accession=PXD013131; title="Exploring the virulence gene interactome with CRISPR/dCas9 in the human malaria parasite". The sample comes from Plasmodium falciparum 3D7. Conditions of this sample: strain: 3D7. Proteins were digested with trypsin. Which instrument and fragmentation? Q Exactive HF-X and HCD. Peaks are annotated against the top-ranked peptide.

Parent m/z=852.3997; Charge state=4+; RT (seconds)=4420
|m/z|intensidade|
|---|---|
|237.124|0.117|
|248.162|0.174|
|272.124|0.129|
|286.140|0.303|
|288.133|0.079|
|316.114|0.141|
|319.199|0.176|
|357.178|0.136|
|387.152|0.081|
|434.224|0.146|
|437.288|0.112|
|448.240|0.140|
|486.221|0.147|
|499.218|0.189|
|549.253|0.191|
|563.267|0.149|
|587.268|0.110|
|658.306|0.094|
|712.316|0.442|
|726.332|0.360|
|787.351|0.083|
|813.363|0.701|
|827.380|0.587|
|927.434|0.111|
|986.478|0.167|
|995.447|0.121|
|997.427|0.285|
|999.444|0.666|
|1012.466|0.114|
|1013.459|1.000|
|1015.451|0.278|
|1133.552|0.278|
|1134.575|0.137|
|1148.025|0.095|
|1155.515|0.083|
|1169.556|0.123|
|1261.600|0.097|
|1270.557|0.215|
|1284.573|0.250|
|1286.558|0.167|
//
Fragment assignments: -
Match: none found